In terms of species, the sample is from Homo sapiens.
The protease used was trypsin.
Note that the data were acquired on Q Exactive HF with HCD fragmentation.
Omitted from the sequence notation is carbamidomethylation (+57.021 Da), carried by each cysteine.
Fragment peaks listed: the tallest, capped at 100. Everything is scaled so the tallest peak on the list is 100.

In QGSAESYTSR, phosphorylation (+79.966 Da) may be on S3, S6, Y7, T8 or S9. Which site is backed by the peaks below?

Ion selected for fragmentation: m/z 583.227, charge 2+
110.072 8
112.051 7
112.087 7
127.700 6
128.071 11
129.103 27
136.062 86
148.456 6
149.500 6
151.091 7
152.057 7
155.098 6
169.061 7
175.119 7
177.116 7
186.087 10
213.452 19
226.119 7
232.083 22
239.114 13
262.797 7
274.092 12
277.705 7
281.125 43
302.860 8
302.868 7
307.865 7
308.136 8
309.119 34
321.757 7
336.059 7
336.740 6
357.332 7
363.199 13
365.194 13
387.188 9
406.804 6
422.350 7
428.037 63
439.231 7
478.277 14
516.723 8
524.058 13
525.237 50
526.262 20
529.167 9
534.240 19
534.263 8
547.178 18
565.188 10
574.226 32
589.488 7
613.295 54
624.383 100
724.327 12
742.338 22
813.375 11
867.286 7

S3 is the modified position, so the peptide reads QGS(ph)AESYTSR. S3 accounts for y5 at 613.295, y6 at 742.338 and y7 at 813.375, which S6 cannot do. For y4 at 526.262, y5 at 613.295 and y6 at 742.338, S3 gives a match and placement on Y7 gives none. The site that agrees with y4 at 526.262, y5 at 613.295 and y6 at 742.338 is S3 and not T8.

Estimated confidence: 0.99
Interpreted peaks: 112.087 (immonium R-NH3), 169.061 (b2-NH3), 175.119 (y1), 186.087 (b2), 336.059 (b3-NH3), 363.199 (y3), 526.262 (y4), 534.240 (p-H3PO4 2+), 574.226 (p-H2O 2+), 613.295 (y5), 724.327 (y6-H2O), 742.338 (y6), 813.375 (y7)